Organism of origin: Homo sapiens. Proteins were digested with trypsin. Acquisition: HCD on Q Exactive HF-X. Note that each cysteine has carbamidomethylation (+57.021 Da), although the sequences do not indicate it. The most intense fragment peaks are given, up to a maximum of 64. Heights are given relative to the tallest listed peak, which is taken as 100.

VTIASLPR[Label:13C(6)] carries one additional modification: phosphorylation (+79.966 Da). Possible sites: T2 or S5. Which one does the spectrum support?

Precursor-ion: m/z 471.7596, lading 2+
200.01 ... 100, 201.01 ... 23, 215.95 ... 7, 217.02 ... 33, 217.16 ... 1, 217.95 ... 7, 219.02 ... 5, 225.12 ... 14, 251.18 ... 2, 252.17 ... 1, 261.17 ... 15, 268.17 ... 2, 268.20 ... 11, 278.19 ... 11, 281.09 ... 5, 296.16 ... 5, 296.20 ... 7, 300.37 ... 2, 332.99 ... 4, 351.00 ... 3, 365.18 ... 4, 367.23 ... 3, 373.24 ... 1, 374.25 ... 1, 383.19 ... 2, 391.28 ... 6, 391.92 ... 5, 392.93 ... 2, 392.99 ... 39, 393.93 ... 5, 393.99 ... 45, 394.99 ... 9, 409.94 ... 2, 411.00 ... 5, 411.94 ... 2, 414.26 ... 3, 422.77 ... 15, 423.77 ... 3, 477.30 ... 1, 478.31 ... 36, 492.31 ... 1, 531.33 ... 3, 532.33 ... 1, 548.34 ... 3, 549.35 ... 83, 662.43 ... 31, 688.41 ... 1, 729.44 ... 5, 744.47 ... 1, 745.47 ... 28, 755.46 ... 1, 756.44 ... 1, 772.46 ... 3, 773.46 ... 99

Compatible with y_4 at 478.31, y_5 at 549.35 and y_6 at 662.43: T2. Not compatible: S5. Site assignment: T2 (VT[Phospho]IASLPR[Label:13C(6)]).

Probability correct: 0.99
Fragment annotation:
ion	m/z
y_5	549.35
y_4	478.31
y_6	662.43
y_7-H3PO4	745.47
y_2-NH3	261.17
precursor-H3PO4^2+	422.77
y_2	278.19
b_3-H3PO4	296.20
y_3	391.28
b_2	281.09
y_5-H2O	531.33
b_4-H3PO4	367.23
y_7-H3PO4^2+	373.24
y_3-NH3	374.25